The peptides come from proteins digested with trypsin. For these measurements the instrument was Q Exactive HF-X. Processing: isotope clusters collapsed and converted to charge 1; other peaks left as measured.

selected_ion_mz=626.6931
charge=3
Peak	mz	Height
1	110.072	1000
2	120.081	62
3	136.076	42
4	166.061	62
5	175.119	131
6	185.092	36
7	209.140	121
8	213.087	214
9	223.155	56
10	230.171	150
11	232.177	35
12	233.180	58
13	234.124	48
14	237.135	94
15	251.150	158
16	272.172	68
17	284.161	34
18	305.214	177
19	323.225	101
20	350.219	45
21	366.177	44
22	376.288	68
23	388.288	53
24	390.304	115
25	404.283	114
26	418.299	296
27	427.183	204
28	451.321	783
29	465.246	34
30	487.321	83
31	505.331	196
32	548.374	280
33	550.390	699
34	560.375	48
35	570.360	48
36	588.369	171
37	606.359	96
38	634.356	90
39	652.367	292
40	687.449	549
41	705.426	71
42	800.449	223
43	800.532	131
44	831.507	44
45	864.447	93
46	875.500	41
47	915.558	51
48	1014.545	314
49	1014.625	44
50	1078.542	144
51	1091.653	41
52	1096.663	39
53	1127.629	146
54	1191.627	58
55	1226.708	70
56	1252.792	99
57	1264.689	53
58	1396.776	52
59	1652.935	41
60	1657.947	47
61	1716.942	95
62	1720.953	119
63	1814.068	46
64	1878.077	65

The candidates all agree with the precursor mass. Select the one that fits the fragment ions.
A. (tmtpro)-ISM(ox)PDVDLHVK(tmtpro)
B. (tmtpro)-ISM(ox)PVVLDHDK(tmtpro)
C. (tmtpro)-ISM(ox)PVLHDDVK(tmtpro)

A, (tmtpro)-ISM(ox)PDVDLHVK(tmtpro). Matched b and y ions by option: 13 for A, 5 for B and 6 for C.

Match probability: 99%
Annotation: 110.072 Imm-H, 451.321 y1, 550.390 y2, 687.449 y3, 1014.545 b7-CH4SO, 418.299 b1, 652.367 b3, 800.449 b5-CH4SO, 213.087 int. PD, 427.183 int. PDVD, 505.331 b2, 305.214 whole tag, 588.369 b3-CH4SO, 251.150 int. LH, 1127.629 b8-CH4SO, 1078.542 b7, 800.532 y4, 209.140 int. HV-CO, 390.304 a1, 237.135 int. HV, 864.447 b5, 634.356 b3-H2O, 487.321 b2-H2O, 1226.708 y8, 1878.077 precursor, 1191.627 b8, 223.155 int. LH-CO, 1264.689 b9-CH4SO, 1396.776 y10-CH4SO, 915.558 y5, 350.219 int. LHV, 366.177 int. DLH, 1014.625 y6, 185.092 int. PD-CO, 465.246 int. VDLH